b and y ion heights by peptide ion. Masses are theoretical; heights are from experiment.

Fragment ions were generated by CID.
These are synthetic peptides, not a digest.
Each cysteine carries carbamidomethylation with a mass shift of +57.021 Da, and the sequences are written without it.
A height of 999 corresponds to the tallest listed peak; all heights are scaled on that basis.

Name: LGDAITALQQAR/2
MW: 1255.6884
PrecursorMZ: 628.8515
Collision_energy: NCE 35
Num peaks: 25
175.119 1 y1
246.156 52 y2
286.140 71 b3
357.177 156 b4
374.215 154 y3
394.225 3 y7++
450.767 6 y8++
470.261 330 b5
486.285 7 y9++
502.273 322 y4
543.799 28 y10++
571.309 98 b6
572.309 30 y11++
615.357 327 y5
642.346 113 b7
686.394 309 y6
755.430 161 b8
787.442 999 y7
883.488 120 b9
900.526 168 y8
971.563 31 y9
1011.547 85 b10
1082.584 89 b11
1086.590 9 y10
1143.612 3 y11

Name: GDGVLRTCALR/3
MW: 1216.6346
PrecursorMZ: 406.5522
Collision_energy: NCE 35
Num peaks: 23
173.056 26 b2
175.119 2 y1
180.124 1 y3++
230.077 6 b3
260.139 2 y4++
288.203 3 y2
299.669 4 b6++
329.146 47 b4
350.193 3 b7++
359.240 13 y3
388.713 80 y6++
430.208 7 b8++
442.230 6 b5
445.255 999 y7++
465.727 2 b9++
494.790 27 y8++
519.271 4 y4
522.269 4 b10++
523.300 142 y9++
580.814 1 y10++
620.318 9 y5
699.378 1 b7
776.420 1 y6

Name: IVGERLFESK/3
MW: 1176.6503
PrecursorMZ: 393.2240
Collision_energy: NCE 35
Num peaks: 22
147.113 2 y1
182.097 1 y3++
213.160 189 b2
234.145 60 y2
255.632 1 y4++
270.181 2 b3
312.174 1 y5++
334.708 3 b6++
363.187 2 y3
399.224 1 b4
408.242 2 b7++
454.745 3 y7++
472.764 27 b8++
483.256 999 y8++
510.256 3 y4
516.280 3 b9++
532.790 300 y9++
555.325 1 b5
623.340 1 y5
668.409 1 b6
779.441 1 y6
815.477 1 b7

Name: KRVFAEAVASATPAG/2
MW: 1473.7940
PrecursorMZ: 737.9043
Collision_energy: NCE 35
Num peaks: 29
244.129 488 y3
285.203 17 b2
345.177 194 y4
384.272 34 b3
416.214 13 y5
451.266 11 b8++
503.246 52 y6
530.301 46 b10++
531.340 89 b4
565.819 207 b11++
574.283 201 y7
602.377 131 b5
616.343 918 b12++
664.870 228 b13++
673.352 77 y8
700.388 598 b14++
731.420 72 b6
744.389 7 y9
802.457 107 b7
873.431 36 y10
901.525 374 b8
944.468 37 y11
972.562 301 b9
1059.595 98 b10
1091.537 8 y12
1130.632 357 b11
1190.605 8 y13
1231.679 999 b12
1346.706 25 y14

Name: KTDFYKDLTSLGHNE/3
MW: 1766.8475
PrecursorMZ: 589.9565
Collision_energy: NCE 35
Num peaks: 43
173.092 4 b3++
200.085 3 y3++
230.150 15 b2
262.103 59 y2
285.138 5 y5++
328.158 25 b5++
328.654 25 y6++
345.177 41 b3
379.177 15 y7++
392.205 14 b6++
399.162 47 y3
435.719 14 y8++
449.719 55 b7++
456.184 174 y4
492.245 78 b4
493.233 31 y9++
506.261 94 b8++
556.785 60 b9++
557.280 68 y10++
569.268 206 y5
600.301 21 b10++
638.812 113 y11++
655.309 138 b5
656.300 420 y6
685.354 27 b12++
712.346 161 y12++
753.883 243 b13++
757.348 262 y7
769.860 147 y13++
783.404 74 b6
810.904 95 b14++
820.384 999 y14++
870.432 78 y8
898.430 29 b7
985.458 86 y9
1011.515 20 b8
1112.562 4 b9
1113.553 16 y10
1199.594 2 b10
1276.617 5 y11
1312.678 1 b11
1369.700 4 b12
1423.685 1 y12

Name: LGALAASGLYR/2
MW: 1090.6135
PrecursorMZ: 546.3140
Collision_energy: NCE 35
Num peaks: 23
171.113 51 b2
175.119 21 y1
242.150 231 b3
298.164 1 y5++
338.182 159 y2
355.234 196 b4
369.201 2 y7++
426.271 414 b5
451.266 78 y3
461.261 70 y9++
489.772 18 y10++
497.308 322 b6
508.288 466 y4
584.340 157 b7
595.320 557 y5
641.362 40 b8
666.357 999 y6
737.394 926 y7
754.446 90 b9
850.478 171 y8
917.509 52 b10
921.515 45 y9
978.537 45 y10

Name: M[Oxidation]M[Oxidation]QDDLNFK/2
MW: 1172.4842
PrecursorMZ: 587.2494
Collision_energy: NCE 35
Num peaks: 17
261.158 2 y4++
294.181 318 y2
295.078 420 b2
376.185 6 y6++
408.224 436 y3
423.137 138 b3
513.732 167 y8++
521.308 565 y4
538.164 304 b4
636.335 316 y5
653.191 464 b5
751.362 987 y6
766.275 177 b6
879.421 999 y7
880.318 699 b7
1026.456 97 y8
1027.386 181 b8

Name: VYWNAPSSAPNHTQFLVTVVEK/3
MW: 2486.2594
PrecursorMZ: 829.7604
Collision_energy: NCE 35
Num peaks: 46
263.139 11 b2
276.155 4 y2
288.174 1 y5++
375.224 14 y3
394.250 1 y7++
449.218 14 b3
474.292 7 y4
531.813 1 y9++
563.261 17 b4
575.340 19 y5
582.337 1 y10++
634.298 121 b5
650.867 5 y11++
674.408 9 y6
707.888 2 y12++
713.331 2 b13++
731.351 11 b6
756.414 86 y13++
777.360 6 b14++
787.492 10 y7
791.933 45 y14++
818.383 17 b7
835.449 4 y15++
850.894 2 b15++
878.965 21 y16++
905.415 4 b8
907.436 3 b16++
927.491 999 y17++
934.561 10 y8
956.971 6 b17++
963.010 166 y18++
976.452 12 b9
1020.031 187 y19++
1057.029 1 b19++
1062.619 4 y9
1073.505 3 b10
1106.563 3 b20++
1113.071 223 y20++
1163.667 4 y10
1171.084 2 b21++
1187.548 1 b11
1194.603 7 y21++
1300.726 1 y11
1414.769 1 y12
1511.822 4 y13
1582.859 1 y14

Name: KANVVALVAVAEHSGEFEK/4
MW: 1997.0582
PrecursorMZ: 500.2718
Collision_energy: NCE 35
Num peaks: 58
147.113 5 y1
200.139 7 b2
207.129 3 b4++
212.116 5 y3++
256.663 59 b5++
276.155 10 y2
278.464 5 y7+++
292.182 34 b6++
305.148 2 y5++
314.182 18 b3
321.479 4 y8+++
345.158 13 y9+++
348.664 156 y6++
348.724 156 b7++
378.180 35 y10+++
398.258 374 b8++
401.860 122 y11+++
413.251 130 b4
417.193 36 y7++
423.224 24 y3
433.777 271 b9++
434.882 308 y12+++
434.922 308 b13+++
463.933 25 b14+++
472.577 296 y13+++
481.714 103 y8++
482.940 359 b15+++
483.311 359 b10++
512.319 61 b5
517.233 226 y9++
518.829 71 b11++
525.954 10 b16+++
529.279 21 y15+++
552.266 10 y4
562.302 9 y16+++
566.767 296 y10++
583.351 198 b12++
583.356 198 b6
600.316 26 y17+++
602.286 999 y11++
609.288 10 y5
623.995 12 y18+++
651.820 349 y12++
651.880 349 b13++
695.396 5 b14++
696.320 247 y6
696.440 247 b7
708.362 103 y13++
743.880 354 y14++
788.428 9 b16++
793.415 1 y15++
795.509 54 b8
833.379 3 y7
866.546 24 b9
926.484 1 b18++
935.489 2 y18++
965.614 1 b10
1033.458 1 y9

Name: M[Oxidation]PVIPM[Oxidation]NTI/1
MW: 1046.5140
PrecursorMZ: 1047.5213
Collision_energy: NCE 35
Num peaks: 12
344.164 8 b3
347.193 8 y3
457.248 53 b4
494.228 3 y4
554.301 6 b5
591.281 999 y5
701.336 5 b6
704.365 137 y6
803.433 21 y7
815.379 22 b7
900.486 7 y8
916.427 55 b8

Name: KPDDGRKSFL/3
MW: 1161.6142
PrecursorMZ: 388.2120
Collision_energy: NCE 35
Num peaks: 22
132.102 15 y1
171.095 1 b3++
226.155 7 b2
247.652 1 y4++
257.119 1 b5++
279.170 5 y2
325.703 1 y5++
335.169 4 b6++
341.182 14 b3
354.214 999 y6++
366.202 7 y3
399.217 1 b7++
411.727 59 y7++
456.209 304 b4
469.241 21 y8++
513.230 1 b5
516.267 43 b9++
517.767 418 y9++
669.331 2 b6
707.420 1 y6
822.447 1 y7
937.474 1 y8